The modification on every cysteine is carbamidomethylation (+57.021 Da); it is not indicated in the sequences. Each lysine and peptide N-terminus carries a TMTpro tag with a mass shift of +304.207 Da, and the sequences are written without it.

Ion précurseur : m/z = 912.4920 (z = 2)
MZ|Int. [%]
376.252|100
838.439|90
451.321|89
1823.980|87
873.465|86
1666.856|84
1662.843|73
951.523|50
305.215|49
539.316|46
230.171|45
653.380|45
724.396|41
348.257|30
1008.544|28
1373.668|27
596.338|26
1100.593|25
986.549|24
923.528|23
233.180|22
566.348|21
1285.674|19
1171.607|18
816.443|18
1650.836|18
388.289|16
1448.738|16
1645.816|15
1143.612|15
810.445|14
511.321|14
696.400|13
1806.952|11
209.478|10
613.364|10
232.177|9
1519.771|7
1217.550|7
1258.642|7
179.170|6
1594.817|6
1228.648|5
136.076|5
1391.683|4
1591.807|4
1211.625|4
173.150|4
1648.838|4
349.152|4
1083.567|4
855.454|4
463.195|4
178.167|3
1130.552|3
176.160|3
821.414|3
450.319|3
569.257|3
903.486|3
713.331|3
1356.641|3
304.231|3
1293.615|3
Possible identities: {"AYGQNIGYSDK": 0.99}
Modified residues: only the fixed ones | Formula: C69[13C]14H128N16[15N]4O25 | Theoretical neutral mass: 1822.9711 Da | Cleavages seen: 10 of 10 | Protein match: Sodium/potassium-transporting ATPase subunit beta (ATP1B1, A0A9F3W1V6) | Position in protein: 278-288 | Species: Python bivittatus | Precursor neutral mass: 1822.969 Da | Order not shown by the fragments: none
Interpreted peaks:
* 451.321 = y1
* 566.348 = y2
* 653.380 = y3
* 816.443 = y4
* 873.465 = y5
* 986.549 = y6
* 1100.593 = y7
* 1228.648 = y8
* 1285.674 = y9
* 1448.738 = y10
* 376.252 = b1
* 539.316 = b2
* 596.338 = b3
* 724.396 = b4
* 838.439 = b5
* 951.523 = b6
* 1008.544 = b7
* 1171.607 = b8
* 1258.642 = b9
* 1373.668 = b10
* 855.454 = y5-H2O
* 1083.567 = y7-NH3
* 1211.625 = y8-NH3
* 821.414 = b5-NH3
* 1356.641 = b10-NH3
* 348.257 = a1
* 511.321 = a2
* 696.400 = a4
* 810.445 = a5
* 923.528 = a6
* 1143.612 = a8
* 903.486 = prec-H2O²⁺
* 1823.980 = prec
* 349.152 = internal-YGQ
* 463.195 = internal-YGQN
* 136.076 = imm Y
* 305.215 = whole tag

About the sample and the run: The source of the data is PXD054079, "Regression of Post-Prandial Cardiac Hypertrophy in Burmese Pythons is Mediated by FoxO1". Species of origin: Python bivittatus. Sample conditions: material: heart ventricle tissue; mixed: pooled feeding timepoints (TMT multiplex). Proteins were cut into peptides with trypsin. MS instrument: Q Exactive HF-X. Multiply charged fragments may be listed at their singly charged m/z, since the data were charge-deconvoluted.